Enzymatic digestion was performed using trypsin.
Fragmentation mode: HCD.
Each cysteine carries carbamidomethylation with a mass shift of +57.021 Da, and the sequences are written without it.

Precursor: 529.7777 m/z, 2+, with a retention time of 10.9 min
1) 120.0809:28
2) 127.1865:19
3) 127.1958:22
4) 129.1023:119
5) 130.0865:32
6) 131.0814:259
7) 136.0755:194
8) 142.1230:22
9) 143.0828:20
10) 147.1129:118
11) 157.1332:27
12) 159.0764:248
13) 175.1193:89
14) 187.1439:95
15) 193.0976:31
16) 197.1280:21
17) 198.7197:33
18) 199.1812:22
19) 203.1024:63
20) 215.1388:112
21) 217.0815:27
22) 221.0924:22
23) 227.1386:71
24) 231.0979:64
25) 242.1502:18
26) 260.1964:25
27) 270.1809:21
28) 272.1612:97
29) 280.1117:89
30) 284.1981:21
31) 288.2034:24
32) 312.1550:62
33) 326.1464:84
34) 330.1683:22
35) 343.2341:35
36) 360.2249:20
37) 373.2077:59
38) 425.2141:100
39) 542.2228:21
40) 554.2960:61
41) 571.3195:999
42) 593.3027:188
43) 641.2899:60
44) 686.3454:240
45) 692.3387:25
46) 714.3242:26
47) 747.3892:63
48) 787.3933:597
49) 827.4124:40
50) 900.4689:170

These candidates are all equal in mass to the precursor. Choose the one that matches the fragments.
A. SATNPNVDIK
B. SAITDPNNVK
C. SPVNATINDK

Selected: B, SAITDPNNVK. How many b and y ions match? 4 for A, 8 for B and 1 for C.

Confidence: 0.99
Labelled peaks: 129.1023 y1-H2O; 130.0865 y1-NH3; 131.0814 a2; 147.1129 y1; 159.0764 b2; 187.1439 internal IT-CO; 197.1280 internal IT-H2O; 215.1388 internal IT; 217.0815 internal TD; 272.1612 b3; 312.1550 internal ITD-H2O; 326.1464 internal PNN; 330.1683 internal ITD; 360.2249 y3; 373.2077 b4; 425.2141 internal PNNV; 554.2960 y5-NH3; 571.3195 y5; 686.3454 y6; 787.3933 y7